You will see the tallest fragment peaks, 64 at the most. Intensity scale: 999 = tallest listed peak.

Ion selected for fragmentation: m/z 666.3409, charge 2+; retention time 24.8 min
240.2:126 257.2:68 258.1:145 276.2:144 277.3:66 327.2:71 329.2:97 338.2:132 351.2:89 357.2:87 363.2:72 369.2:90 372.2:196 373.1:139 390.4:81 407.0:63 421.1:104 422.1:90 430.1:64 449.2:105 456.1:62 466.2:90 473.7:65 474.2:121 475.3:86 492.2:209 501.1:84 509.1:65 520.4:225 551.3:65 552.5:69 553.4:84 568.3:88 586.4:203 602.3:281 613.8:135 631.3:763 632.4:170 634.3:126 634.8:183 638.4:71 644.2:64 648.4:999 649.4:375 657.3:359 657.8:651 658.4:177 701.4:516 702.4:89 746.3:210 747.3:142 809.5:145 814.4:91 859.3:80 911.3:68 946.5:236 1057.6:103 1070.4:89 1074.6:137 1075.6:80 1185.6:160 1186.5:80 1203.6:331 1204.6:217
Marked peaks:
y5	631.3
y6 +D	746.3
y7^2 +I	430.1
y8 +S	946.5
y8^2	473.7
y9 +Q	1074.6
y10 +E	1203.6
y10^2	602.3
b2 +KE	258.1
b5 +QSI	586.4
b6 +D	701.4
b6^2	351.2
b7 +L	814.4
b9 +QQ	1070.4
b10 +D	1185.6
y3-18	372.2
y9-17	1057.6
b2-18	240.2
b3-17	369.2
b4-17	456.1
b5-18	568.3
precursor-18^2	657.8
y5 isotope	632.4
b6 isotope	702.4
y9 isotope	1075.6
y10 isotope	1204.6
Rank 1: KEQSIDLQQDK
ID confidence: 0.99
Calculated mass: 1330.6729 Da
Mass error: -4.2 ppm
Share of listed intensity explained: 49%
Cleavages seen: 9 of 10
Taxon: Prymnesium parvum
Order taken from the database: none

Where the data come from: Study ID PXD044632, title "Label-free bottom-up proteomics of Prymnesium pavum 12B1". Organism of origin: Prymnesium parvum. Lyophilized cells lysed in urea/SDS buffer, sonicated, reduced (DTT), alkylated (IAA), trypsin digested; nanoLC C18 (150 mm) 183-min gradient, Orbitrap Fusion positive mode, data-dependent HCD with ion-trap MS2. Recorded for this sample: strain: 12B1; material: lyophilized cell pellet; extract: tryptic peptides (urea/SDS lysate). Proteolytic enzyme: trypsin. Instrument: Orbitrap Fusion; fragmentation: CID. Expect fragment mass errors of up to 0.5 m/z.